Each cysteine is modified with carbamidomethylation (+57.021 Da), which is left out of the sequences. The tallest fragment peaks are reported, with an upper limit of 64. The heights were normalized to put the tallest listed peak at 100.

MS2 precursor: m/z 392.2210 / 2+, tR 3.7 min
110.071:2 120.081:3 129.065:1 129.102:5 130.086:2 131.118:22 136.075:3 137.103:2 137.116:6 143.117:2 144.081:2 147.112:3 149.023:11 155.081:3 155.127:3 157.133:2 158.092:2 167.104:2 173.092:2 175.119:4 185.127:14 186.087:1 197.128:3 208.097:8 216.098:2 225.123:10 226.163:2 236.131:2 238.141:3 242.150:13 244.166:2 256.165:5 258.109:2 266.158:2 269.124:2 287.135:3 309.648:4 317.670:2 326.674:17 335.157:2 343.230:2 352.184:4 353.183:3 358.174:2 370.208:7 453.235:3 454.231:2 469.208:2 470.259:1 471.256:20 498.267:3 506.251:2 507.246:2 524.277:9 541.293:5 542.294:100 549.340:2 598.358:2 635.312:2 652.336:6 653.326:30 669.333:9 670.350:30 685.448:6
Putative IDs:
* QGATLAGR[Label:13C(6)15N(4)]	0.90
Modifications: a heavy SILAC label on R8; Formula: C25[13C]6H56N8[15N]4O11; Theoretical neutral mass: 782.4274 Da; Backbone bonds with an ion: 5 of 7; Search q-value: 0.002; Protein match: Microtubule organization protein AKNA (AKNA, Q7Z591); Protein positions: 334-341; Organism: Homo sapiens; Observed mass: 782.427 Da; Order taken from the database: Q1-G2, A3-T4
Labelled peaks: 129.065 int GA; 155.081 int AT-18; 158.092 a2; 173.092 int AT; 185.127 y1; 186.087 b2; 225.123 y2-17; 242.150 y2; 358.174 b4; 454.231 b5-17; 471.256 b5; 524.277 b6-18; 542.294 b6; 598.358 y6

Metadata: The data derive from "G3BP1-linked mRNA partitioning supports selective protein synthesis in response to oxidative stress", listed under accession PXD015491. Sample: Homo sapiens. Sample details: strain: PC-3; material: cells; extract: streptavidin pull-down of APEX-biotinylated proteins; silac mix: light empty-vector APEX control and heavy APEX-G3BP1. Digested with trypsin. Spectra were recorded on Orbitrap Fusion Lumos using HCD fragmentation.